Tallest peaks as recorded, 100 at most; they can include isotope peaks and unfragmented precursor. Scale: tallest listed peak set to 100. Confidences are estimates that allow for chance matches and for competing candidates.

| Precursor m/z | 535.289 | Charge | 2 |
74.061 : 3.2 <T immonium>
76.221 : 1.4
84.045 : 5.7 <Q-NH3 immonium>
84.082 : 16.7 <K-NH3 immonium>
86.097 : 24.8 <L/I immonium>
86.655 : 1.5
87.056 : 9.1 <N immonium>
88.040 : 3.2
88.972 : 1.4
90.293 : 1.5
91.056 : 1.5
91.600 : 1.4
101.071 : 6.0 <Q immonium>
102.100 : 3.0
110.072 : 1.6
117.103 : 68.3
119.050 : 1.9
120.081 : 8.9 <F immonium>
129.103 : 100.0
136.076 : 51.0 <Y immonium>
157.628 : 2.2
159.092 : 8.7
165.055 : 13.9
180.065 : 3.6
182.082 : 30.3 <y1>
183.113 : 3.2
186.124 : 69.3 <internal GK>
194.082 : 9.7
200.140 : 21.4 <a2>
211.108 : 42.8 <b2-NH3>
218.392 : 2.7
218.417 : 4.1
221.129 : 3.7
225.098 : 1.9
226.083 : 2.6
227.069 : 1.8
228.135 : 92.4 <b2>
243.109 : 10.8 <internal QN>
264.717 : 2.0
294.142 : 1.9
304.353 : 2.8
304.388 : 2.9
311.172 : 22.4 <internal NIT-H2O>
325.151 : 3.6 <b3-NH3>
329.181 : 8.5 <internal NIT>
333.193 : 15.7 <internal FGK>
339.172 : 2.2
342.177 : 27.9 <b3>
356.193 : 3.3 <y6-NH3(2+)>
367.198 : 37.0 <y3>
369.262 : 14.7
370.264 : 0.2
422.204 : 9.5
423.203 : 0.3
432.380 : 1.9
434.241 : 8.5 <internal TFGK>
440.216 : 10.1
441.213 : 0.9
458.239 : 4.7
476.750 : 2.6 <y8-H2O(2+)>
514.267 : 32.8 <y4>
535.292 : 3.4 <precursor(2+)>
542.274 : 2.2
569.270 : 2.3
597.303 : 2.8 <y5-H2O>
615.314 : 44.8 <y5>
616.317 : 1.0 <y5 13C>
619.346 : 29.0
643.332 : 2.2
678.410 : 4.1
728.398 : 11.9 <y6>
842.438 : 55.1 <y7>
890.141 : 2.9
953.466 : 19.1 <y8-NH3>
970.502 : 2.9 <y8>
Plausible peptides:
* VQNITFGKY (almost certain, 99%)
Modifications: none
Share of listed intensity explained: 67%
Protein match: Muskelin (MKLN1, Q9UL63)
Protein positions: 68-76
Measured neutral mass: 1068.563 Da

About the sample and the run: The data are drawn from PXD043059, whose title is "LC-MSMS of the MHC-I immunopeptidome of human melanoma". This one is from Homo sapiens. Experimental condition: extract: MHC class I immunoprecipitated peptides. The peptides under study were measured in the absence of a protease digestion step. The instrument was orbitrap.